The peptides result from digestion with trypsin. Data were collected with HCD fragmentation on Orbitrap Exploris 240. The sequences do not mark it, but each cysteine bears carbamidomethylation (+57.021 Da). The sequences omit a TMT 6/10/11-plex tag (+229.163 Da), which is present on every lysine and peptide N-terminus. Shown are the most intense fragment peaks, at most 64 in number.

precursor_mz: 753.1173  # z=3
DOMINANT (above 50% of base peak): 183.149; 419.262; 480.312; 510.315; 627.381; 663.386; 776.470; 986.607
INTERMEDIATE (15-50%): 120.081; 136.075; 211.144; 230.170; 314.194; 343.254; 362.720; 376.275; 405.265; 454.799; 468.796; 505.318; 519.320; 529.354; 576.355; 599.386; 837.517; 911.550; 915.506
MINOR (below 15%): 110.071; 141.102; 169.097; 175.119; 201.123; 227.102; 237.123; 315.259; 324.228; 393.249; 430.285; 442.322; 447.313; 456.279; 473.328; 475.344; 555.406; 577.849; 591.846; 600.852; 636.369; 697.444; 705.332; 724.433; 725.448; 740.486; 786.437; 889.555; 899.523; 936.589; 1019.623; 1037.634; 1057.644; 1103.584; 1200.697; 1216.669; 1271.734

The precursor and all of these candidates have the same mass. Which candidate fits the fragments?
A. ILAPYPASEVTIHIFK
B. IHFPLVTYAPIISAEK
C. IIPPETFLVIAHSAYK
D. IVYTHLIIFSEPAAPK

IHFPLVTYAPIISAEK, labeled B.

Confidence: almost certain
Fragment matches:
b7-H2O^2	510.32
b3	627.38
y4	663.39
b5^2	419.26
y5	776.47
y7	986.61
PL-CO internal	183.15
b2	480.31
y1	376.28
PL internal	211.14
cleaved tag	230.17
y2	505.32
immonium F	120.08
immonium Y	136.08
b4^2	362.72
y3	576.36
b3^2	314.19
b6^2	468.80
b5	837.52
b1	343.25
b7^2	519.32
a3	599.39
y6	889.56
b7-H2O	1019.62
immonium H	110.07
b6	936.59
b9	1271.73
b9^2	636.37
AP internal	169.10
y8	1057.64
b8-H2O^2	591.85
a1	315.26
VT internal	201.12
b8^2	600.85
b7	1037.63
PII internal	324.23
b8	1200.70
b4	724.43
AP-CO internal	141.10